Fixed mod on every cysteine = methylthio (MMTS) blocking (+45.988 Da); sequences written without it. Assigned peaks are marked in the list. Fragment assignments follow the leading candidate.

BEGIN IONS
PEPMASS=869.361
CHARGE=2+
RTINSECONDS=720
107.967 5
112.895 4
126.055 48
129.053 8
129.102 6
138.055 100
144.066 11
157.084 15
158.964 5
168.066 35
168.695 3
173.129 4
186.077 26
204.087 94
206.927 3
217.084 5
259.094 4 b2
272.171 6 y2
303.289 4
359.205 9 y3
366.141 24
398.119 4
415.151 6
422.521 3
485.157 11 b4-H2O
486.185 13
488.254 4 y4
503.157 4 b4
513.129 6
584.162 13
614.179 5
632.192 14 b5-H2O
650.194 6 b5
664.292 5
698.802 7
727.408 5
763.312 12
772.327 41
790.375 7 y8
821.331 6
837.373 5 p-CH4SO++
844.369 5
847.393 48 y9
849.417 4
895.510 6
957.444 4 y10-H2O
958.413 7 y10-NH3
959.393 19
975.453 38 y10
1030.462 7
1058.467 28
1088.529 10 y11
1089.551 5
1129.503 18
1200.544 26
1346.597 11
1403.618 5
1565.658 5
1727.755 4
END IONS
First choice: EEEDM(+15.99)IQGGSSAESPR
Reliability: 99%
Formula: C67H108N20O32S
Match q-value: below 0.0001
From protein: Vacuolar arginine/histidine antiporter YPQ2 (YPQ2, Q06328)
Protein positions: 123-138
Neutral mass: 1736.707 Da
Order not fixed by the main ion series: E3-D4, G9-A12, P15-R16

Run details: Sample origin: Saccharomyces cerevisiae. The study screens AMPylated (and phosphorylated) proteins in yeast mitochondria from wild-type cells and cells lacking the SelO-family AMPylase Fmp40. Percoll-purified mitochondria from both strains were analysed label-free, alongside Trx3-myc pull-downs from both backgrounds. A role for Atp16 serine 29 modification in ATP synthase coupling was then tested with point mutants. Sample details: material: mitochondria; method: Orbitrap Exploris 480, DDA positive mode. For digestion, trypsin was used.